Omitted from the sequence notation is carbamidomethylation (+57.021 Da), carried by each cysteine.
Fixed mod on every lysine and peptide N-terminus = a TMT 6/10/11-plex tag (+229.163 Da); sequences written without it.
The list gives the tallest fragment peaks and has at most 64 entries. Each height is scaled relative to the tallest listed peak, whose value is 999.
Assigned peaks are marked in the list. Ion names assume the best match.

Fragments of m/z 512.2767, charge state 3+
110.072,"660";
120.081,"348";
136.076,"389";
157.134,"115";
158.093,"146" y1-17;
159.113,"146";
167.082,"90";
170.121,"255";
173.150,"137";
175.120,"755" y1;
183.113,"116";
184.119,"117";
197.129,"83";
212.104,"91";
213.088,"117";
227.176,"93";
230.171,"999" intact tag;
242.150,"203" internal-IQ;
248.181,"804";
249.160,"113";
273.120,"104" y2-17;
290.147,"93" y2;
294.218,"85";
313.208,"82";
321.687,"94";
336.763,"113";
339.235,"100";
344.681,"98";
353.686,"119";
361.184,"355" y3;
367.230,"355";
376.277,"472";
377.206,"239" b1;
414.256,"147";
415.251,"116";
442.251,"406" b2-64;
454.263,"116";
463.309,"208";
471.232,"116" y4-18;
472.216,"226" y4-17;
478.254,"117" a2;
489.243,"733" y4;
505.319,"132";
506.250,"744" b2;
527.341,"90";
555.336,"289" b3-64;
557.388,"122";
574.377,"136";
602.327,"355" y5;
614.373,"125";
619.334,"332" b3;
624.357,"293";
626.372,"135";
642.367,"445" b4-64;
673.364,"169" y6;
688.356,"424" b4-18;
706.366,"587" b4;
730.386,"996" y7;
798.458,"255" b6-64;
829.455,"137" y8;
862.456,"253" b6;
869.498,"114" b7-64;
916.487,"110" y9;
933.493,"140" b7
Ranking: {"M(+15.99)ELSVGAIQAN(+0.98)R": "99%"}
Modifications: oxidation on M1 and deamidation on N11 | Matched intensity: 59% | Bonds covered: 11 of 11 | Measured neutral mass: 1533.808 Da | Order not shown by the fragments: none

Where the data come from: Derived from Mus musculus. Sample conditions: strain: C57BL/6J; material: pancreatic islets.